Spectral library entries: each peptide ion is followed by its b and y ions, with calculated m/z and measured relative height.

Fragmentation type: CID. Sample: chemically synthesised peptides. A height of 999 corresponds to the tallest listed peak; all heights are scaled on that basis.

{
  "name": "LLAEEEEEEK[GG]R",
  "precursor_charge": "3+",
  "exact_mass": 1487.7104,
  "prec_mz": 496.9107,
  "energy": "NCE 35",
  "mass": [227.18, 417.26, 531.74, 546.30, 596.26, 631.78, 688.32],
  "relInt": [70, 10, 20, 10, 40, 999, 80],
  "ann": ["b2", "y2", "y7²⁺", "y3", "y8²⁺", "y9²⁺", "y10²⁺"]
}

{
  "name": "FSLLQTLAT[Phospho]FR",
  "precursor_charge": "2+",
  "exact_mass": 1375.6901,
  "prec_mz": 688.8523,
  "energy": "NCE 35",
  "mass": [235.11, 322.19, 344.16, 348.19, 394.69, 458.72, 461.28, 503.20, 515.26, 571.80, 574.24, 589.33, 615.32, 788.37, 803.47, 874.50, 916.43, 1029.51, 1055.52, 1142.60, 1202.59, 1229.63],
  "relInt": [50, 509, 20, 230, 10, 60, 340, 759, 60, 270, 819, 869, 150, 999, 330, 330, 170, 370, 20, 40, 60, 20],
  "ann": ["b2", "y2", "y5²⁺", "b3", "y6²⁺", "y7²⁺", "b4", "y3", "y8²⁺", "y9²⁺", "y4", "b5", "y10²⁺", "y6", "b7", "b8", "y7", "y8", "b9", "y9", "b10", "y10"]
}

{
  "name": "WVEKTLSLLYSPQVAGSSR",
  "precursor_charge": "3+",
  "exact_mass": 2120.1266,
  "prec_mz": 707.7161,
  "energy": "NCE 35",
  "mass": [262.15, 286.15, 349.18, 352.69, 401.21, 406.20, 415.20, 444.73, 477.24, 479.27, 526.26, 535.82, 543.29, 576.31, 582.80, 617.35, 639.35, 644.34, 660.86, 682.86, 704.37, 739.40, 757.42, 773.42, 789.93, 801.42, 822.95, 844.46, 853.98, 858.47, 886.98, 888.45, 918.50, 930.50, 957.54, 968.03, 974.01, 1051.52, 1070.62, 1164.60, 1233.69, 1320.72],
  "relInt": [30, 50, 30, 10, 509, 320, 40, 280, 320, 90, 240, 280, 90, 260, 130, 470, 50, 80, 589, 140, 10, 40, 100, 100, 20, 999, 190, 50, 30, 280, 70, 549, 120, 150, 240, 50, 70, 330, 270, 40, 130, 130],
  "ann": ["y2", "b2", "y3", "y7²⁺", "y8²⁺", "y4", "b3", "y9²⁺", "y5", "b8²⁺", "y10²⁺", "b9²⁺", "b4", "y6", "y11²⁺", "b10²⁺", "y12²⁺", "b5", "b11²⁺", "y13²⁺", "y7", "y14²⁺", "b6", "b13²⁺", "y15²⁺", "y8", "b14²⁺", "b7", "y16²⁺", "b15²⁺", "b16²⁺", "y9", "y17²⁺", "b17²⁺", "b8", "y18²⁺", "b18²⁺", "y10", "b9", "y11", "b10", "b11"]
}

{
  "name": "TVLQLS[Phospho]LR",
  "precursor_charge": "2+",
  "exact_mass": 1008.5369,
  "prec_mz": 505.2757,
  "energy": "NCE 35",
  "mass": [175.12, 201.12, 288.20, 314.21, 405.22, 442.27, 455.20, 555.35, 568.29, 696.34, 722.35, 809.43, 835.43],
  "relInt": [50, 430, 80, 130, 839, 170, 509, 130, 290, 140, 10, 999, 20],
  "ann": ["y1", "b2", "y2", "b3", "y6²⁺", "b4", "y3", "b5", "y4", "y5", "b6", "y6", "b7"]
}

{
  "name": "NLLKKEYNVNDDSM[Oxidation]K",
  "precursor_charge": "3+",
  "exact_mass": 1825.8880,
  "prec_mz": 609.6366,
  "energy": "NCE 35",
  "mass": [228.13, 294.15, 363.73, 381.18, 412.68, 445.26, 469.31, 496.21, 502.28, 551.82, 597.41, 666.35, 679.80, 723.86, 725.28, 726.45, 743.85, 767.38, 824.35, 840.90, 889.51, 938.39, 1003.56, 1101.45, 1102.63, 1230.49],
  "relInt": [10, 20, 50, 250, 50, 80, 200, 200, 190, 460, 60, 150, 350, 280, 999, 350, 10, 30, 270, 50, 70, 100, 60, 30, 40, 10],
  "ann": ["b2", "y2", "b6²⁺", "y3", "y7²⁺", "b7²⁺", "b4", "y4", "b8²⁺", "b9²⁺", "b5", "b11²⁺", "y11²⁺", "b12²⁺", "y6", "b6", "y12²⁺", "b13²⁺", "y7", "b14²⁺", "b7", "y8", "b8", "y9", "b9", "y10"]
}

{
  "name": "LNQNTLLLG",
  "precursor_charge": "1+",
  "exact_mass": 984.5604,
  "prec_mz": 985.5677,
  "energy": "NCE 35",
  "mass": [470.24, 571.28, 684.37, 758.44, 797.45, 910.54],
  "relInt": [29, 43, 243, 29, 471, 999],
  "ann": ["b4", "b5", "b6", "y7", "b7", "b8"]
}

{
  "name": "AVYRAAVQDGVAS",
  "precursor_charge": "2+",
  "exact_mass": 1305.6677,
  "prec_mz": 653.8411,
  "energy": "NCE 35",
  "mass": [430.24, 448.20, 490.28, 516.27, 561.31, 565.80, 568.79, 576.26, 601.32, 632.35, 675.33, 731.42, 817.41, 859.48, 974.51, 1031.53, 1130.60],
  "relInt": [10, 20, 20, 250, 20, 999, 20, 110, 789, 60, 40, 190, 10, 80, 50, 110, 150],
  "ann": ["b8²⁺", "y5", "b4", "b10²⁺", "b5", "b11²⁺", "y11²⁺", "y6", "b12²⁺", "b6", "y7", "b7", "y9", "b8", "b9", "b10", "b11"]
}